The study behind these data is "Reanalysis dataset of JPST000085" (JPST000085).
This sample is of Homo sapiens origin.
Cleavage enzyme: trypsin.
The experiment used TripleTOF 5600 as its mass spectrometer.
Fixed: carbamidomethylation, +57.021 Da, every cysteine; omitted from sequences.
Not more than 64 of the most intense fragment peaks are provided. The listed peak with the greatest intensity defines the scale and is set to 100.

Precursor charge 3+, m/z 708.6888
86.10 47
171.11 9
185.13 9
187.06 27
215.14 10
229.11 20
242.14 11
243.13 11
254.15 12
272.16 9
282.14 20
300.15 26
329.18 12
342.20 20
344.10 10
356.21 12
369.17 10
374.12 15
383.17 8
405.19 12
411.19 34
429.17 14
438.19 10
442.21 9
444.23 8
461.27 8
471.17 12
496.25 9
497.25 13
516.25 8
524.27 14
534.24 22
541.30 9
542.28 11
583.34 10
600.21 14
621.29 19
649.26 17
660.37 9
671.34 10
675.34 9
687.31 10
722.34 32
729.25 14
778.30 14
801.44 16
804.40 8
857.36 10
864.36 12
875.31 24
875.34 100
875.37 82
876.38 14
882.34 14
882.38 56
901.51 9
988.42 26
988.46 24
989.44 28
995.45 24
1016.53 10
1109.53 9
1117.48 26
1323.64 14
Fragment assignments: 461.27 (y(4)), 621.29 (y(5) +C), 722.34 (y(6) +T), 995.45 (y(8) +IC), 342.20 (b(3) +IDL), 583.34 (b(5) +LQ), 801.44 (b(7) +AF), 1016.53 (b(9) +SQ), 864.36 (y(7)-H2O), 329.18 (internal SQL), 86.10 (imm L/I)
ID: IDLLQAFSQLICTCNSLK
Posterior probability: 99%
Alternative assignments: none found
Modifications: only the fixed ones
Precursor mass error: -14.5 ppm
Matched intensity: 18%
Cleavages seen: 8 of 17
From protein: Integrator complex subunit 7 (INTS7, Q9NVH2)
Residues: 625-642
Organism: Homo sapiens
Order taken from the database: I1-L3, L4-Q5, A6-F7, S8-Q9, I11-C12, N15-K18